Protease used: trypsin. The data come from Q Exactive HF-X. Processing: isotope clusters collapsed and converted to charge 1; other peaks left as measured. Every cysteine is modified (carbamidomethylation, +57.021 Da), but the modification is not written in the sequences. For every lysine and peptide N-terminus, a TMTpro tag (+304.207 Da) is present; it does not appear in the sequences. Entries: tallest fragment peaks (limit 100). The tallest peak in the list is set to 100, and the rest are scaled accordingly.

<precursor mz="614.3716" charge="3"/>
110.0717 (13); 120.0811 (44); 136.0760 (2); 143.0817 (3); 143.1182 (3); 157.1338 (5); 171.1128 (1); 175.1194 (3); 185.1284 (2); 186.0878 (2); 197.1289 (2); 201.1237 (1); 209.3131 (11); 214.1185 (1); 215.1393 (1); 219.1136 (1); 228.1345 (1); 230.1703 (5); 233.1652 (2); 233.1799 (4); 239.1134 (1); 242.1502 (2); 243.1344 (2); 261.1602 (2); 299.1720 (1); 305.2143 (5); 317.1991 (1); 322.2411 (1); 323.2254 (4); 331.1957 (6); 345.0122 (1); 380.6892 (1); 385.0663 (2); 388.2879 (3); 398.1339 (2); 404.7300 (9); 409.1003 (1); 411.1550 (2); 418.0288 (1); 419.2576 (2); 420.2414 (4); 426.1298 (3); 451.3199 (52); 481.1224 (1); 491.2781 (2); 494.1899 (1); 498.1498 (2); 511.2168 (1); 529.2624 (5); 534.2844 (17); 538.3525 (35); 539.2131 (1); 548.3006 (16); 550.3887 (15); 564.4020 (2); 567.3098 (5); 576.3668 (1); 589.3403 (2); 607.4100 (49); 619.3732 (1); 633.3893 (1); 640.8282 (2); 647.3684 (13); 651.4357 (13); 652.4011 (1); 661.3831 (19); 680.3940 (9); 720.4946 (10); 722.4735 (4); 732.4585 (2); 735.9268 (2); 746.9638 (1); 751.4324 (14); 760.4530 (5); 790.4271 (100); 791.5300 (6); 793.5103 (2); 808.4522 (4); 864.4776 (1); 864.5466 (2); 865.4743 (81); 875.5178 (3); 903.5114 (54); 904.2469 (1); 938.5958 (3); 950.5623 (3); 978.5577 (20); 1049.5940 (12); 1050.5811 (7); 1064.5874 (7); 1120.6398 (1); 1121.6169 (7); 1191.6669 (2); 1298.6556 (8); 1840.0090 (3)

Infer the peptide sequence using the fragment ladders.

With a charge of 3+, the precursor at m/z 614.3716 amounts to 1840.093 Da as a neutral molecule.

Here is the y series, read from the C-terminus and starting from water plus a proton (19.018):
y1 451.3199: +432.3021 = K(+304.21)
y2 550.3887: +99.0688 = V
y3 607.4100: +57.0213 = G
y4 720.4946: +113.0846 = L/I
y5 791.5300: +71.0354 = A
y6 938.5958: +147.0658 = F
Last y -> MH+ (whole peptide): 902.50 = a stretch that the mass alone does not identify

The b ladder begins at 1.007 (a proton) and is read from the N-terminus:
b1 420.2414: +419.2341 = D with the terminal +304.21
b2 491.2781: +71.0367 = A
b3 548.3006: +57.0225 = G
b4 661.3831: +113.0825 = L/I
b5 790.4271: +129.0440 = E
b6 903.5114: +113.0843 = L/I
b7 1050.5811: +147.0697 = F
b8 1121.6169: +71.0358 = A

The spectrum is assigned to DAGIELFAIGVK, calculated mass 1840.096 Da. Note that the steps do not separate L from I.

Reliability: confident, 99%
Assignments:
120.0811,imm F
143.1182,internal GI-CO
157.1338,internal AI-CO
171.1128,internal GI
185.1284,internal AI
215.1393,internal IE-CO
219.1136,internal FA
233.1652,internal LF-CO
242.1502,internal AGI
243.1344,internal IE
261.1602,internal LF
305.2143,whole tag
420.2414,b1
451.3199,y1
491.2781,b2
548.3006,b3
550.3887,y2
607.4100,y3
633.3893,a4
661.3831,b4
720.4946,y4
790.4271,b5
791.5300,y5
875.5178,a6
903.5114,b6
938.5958,y6
1050.5811,b7
1121.6169,b8